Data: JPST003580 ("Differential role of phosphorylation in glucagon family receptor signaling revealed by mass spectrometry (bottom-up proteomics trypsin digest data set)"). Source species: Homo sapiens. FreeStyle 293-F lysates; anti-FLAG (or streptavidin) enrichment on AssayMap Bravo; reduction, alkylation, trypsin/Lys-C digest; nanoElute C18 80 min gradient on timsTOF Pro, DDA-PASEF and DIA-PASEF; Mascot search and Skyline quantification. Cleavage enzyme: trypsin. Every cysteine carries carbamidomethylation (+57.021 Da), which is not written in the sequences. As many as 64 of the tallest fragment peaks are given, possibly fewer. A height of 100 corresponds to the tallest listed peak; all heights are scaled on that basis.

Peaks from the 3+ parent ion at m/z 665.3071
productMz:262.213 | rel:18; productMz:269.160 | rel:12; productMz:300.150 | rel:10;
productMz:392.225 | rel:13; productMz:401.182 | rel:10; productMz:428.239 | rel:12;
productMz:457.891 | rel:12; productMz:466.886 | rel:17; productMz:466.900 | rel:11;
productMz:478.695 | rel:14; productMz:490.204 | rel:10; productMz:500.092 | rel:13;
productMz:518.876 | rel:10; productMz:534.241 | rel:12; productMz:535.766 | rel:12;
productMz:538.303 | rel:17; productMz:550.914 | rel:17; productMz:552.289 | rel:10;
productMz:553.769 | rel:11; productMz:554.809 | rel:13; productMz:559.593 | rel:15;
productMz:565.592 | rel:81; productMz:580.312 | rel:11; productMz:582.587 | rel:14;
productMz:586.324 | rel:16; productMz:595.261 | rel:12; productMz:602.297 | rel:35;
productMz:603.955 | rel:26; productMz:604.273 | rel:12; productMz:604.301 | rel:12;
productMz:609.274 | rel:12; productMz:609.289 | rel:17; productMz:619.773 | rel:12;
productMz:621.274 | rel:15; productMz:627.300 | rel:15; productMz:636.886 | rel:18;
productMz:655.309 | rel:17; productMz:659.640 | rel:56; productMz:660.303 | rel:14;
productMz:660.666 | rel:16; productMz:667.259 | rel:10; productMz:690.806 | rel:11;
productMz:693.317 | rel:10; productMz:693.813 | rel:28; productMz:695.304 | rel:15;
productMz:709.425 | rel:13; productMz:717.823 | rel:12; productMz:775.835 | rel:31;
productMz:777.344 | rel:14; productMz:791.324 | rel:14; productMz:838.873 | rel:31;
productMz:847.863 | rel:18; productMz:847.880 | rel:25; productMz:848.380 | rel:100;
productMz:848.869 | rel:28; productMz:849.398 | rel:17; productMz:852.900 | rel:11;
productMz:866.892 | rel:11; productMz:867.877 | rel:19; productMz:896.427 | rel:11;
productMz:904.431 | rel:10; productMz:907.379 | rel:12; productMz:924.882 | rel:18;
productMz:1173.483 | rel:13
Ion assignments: 609.29: y5; 553.77: y10²⁺; 602.30: y11²⁺; 847.88: y15²⁺; 565.59: y15³⁺; 904.43: y16²⁺; 300.15: b3; 791.32: b7; 777.34: y7-H2O; 838.87: y15-H2O²⁺; 659.64: precursor-NH3³⁺
Possible peptides:
1) DAIPENLPPLTADFAEDK + a calcium ion in place of two protons (+37.947 Da) (site open)	weak, 40%